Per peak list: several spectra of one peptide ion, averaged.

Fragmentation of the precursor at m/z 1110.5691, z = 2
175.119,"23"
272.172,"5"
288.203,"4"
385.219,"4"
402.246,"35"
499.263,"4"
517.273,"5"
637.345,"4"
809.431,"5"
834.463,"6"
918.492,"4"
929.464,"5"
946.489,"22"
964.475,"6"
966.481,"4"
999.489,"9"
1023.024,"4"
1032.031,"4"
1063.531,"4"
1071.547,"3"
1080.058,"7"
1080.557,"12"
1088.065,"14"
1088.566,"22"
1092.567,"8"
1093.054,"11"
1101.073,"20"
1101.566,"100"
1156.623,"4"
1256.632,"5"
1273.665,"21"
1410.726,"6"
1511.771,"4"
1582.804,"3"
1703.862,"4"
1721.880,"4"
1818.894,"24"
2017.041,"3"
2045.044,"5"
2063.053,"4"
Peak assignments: 1101.566 is parent-H2O++, 402.246 is y3, 1818.894 is b17, 175.119 is y1, 946.489 is b8, 809.431 is b7, 517.273 is y4, 929.464 is b8-NH3, 1256.632 is y12-H2O, 918.492 is a8, 1703.862 is b16, 1156.623 is b10, 499.263 is y4-H2O, 637.345 is b5, 288.203 is y2, 385.219 is y3-NH3
Top candidate: RVFAYATHPIFSGNAAN(deam)NLR, fairly confident
Mods: deamidation on N17
Elemental formula: C100H150N30O28
Order not fixed by the main ion series: R1-Y5, A6-T7, P9-I10, F11-A16

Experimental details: Derived from Escherichia coli. The technique used to fragment the peptides was HCD.